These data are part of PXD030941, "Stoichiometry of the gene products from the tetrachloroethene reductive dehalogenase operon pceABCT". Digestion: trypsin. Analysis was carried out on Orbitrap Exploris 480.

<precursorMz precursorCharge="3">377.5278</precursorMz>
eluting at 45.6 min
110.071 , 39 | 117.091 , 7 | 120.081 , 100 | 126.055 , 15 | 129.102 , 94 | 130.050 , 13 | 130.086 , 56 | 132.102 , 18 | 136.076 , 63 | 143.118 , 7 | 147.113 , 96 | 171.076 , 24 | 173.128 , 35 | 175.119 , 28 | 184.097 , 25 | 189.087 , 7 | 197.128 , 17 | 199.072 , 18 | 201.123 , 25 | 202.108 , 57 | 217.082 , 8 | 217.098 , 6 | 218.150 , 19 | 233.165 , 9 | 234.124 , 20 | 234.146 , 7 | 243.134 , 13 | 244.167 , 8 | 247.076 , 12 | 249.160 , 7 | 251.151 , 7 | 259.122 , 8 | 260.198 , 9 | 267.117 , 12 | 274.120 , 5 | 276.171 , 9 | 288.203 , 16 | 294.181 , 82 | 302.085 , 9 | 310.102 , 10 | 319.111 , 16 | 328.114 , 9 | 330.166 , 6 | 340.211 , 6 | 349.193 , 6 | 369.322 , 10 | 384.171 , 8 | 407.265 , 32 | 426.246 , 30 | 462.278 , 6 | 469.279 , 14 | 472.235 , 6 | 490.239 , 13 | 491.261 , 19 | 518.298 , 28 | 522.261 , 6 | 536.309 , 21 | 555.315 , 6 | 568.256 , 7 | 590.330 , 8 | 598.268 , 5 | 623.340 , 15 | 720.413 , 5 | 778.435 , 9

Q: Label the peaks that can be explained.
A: 147.113 [y1], 218.150 [y2], 349.193 [y3], 462.278 [y4], 384.171 [b3], 129.102 [y1-H2O], 130.086 [y1-NH3], 201.123 [y2-NH3], 110.071 [Imm-H]

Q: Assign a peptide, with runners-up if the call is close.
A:
#1 VM(+15.99)HVADLMAK - very strong, 98%